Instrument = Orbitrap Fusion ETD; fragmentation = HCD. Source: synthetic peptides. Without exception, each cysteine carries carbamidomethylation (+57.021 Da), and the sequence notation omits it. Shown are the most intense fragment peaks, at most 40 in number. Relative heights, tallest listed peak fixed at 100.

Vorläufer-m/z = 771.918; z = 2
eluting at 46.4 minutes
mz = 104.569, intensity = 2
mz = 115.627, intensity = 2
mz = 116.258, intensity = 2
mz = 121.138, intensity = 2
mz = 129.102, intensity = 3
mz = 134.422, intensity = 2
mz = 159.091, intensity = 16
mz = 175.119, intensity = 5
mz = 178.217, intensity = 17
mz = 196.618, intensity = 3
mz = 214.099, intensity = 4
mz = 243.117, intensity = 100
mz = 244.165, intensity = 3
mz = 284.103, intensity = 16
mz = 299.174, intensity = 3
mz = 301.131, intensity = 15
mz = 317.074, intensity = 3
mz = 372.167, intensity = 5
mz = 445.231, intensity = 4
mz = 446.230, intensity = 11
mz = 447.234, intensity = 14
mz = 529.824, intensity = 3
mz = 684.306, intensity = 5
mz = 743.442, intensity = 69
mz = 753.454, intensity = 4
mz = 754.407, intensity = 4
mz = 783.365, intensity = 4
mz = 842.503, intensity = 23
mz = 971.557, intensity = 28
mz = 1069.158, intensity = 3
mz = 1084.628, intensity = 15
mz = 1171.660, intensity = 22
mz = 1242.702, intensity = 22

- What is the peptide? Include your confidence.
  WNASLEVPLASSIR [very high, 99%]

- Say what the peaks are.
  y7 (743.44), y9 (971.56), y8 (842.50), y11 (1171.66), y12 (1242.70), imm(W) (159.09), b2-NH3 (284.10), b2 (301.13), y10 (1084.63), b3 (372.17), b6-NH3 (684.31), y1 (175.12), b7-NH3 (783.37), y4-NH3 (445.23)